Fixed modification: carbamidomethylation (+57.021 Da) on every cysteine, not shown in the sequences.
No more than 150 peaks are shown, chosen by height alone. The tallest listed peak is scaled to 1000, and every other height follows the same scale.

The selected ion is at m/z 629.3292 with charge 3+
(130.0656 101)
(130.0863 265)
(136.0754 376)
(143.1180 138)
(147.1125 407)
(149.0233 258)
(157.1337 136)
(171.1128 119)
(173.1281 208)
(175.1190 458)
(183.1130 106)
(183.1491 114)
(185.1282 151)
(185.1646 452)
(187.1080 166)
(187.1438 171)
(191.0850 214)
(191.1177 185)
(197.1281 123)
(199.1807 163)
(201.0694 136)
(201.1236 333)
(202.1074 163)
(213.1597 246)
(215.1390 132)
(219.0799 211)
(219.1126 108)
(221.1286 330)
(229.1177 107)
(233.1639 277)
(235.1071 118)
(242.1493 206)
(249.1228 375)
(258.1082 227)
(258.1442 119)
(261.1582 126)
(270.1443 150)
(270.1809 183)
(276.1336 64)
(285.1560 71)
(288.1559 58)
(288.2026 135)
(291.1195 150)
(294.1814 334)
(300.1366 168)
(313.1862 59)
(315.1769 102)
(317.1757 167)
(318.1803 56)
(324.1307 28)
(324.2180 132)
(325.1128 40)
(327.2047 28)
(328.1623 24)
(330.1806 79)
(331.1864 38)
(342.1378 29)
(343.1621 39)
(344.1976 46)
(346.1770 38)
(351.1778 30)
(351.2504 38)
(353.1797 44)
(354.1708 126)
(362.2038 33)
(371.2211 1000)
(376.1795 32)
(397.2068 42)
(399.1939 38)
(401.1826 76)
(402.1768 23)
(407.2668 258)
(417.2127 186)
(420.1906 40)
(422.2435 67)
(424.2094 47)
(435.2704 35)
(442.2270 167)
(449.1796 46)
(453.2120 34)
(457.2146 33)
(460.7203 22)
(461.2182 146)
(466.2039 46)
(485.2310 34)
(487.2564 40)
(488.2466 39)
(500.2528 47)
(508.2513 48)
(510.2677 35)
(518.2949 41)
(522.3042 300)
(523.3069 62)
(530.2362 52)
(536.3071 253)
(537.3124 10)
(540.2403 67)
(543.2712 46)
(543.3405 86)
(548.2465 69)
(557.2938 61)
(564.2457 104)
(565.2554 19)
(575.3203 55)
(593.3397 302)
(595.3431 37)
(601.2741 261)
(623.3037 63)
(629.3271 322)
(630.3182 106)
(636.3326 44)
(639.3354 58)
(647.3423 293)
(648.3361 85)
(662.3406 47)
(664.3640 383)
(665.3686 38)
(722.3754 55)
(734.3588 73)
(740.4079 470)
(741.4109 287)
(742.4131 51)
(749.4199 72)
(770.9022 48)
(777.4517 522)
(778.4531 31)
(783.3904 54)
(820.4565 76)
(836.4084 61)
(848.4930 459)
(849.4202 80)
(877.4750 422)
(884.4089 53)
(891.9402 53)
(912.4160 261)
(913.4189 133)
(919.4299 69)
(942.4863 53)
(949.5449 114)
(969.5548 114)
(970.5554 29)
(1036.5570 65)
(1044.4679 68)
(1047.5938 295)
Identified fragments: {"147.1125": "y1 +K", "294.1814": "y2 +F", "407.2668": "y3 +L", "536.3071": "y4 +E", "664.3640": "y5 +Q", "777.4517": "y6 +I", "848.4930": "y7 +A", "949.5449": "y8 +T", "1036.5570": "y9 +S", "219.0799": "b2 +MS", "130.0863": "y1-17", "518.2949": "y4-18", "647.3423": "y5-17", "510.2677": "y9-17(2+)", "201.0694": "b2-18", "300.1366": "b3-18", "401.1826": "b4-18", "548.2465": "b5-18", "919.4299": "b9-18", "191.0850": "a2", "629.3271": "precursor(3+)", "270.1443": "SVT-18 internal", "285.1560": "IGN internal", "288.1559": "SVT internal", "313.1862": "AIQ internal", "442.2270": "AIQE internal", "537.3124": "y4 13C", "665.3686": "y5 13C", "778.4531": "y6 13C"}
Proposed peptides:
- MSVTFIGNSTAIQELFK, 99%
Formula: C85H136N20O26S
Monoisotopic mass: 1884.9655 Da
Mass error: +0.1 ppm
Bond coverage: 10 of 16
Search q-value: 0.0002
Observed mass: 1884.966 Da
Likely also present: FAVEHNVDMVFASFIR (3+), giving y1 175.1190, b2 219.1126, y2 288.2026, b3 318.1803, y3 435.2704, y4 522.3042, y5 593.3397, y6 740.4079, b8 912.4160

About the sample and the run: The analysed material came from Schistosoma mansoni. Sample details: material: male posterior third (back end); time: adult, 45 days after mouse infection; sex: male. Digestion of the proteins employed trypsin.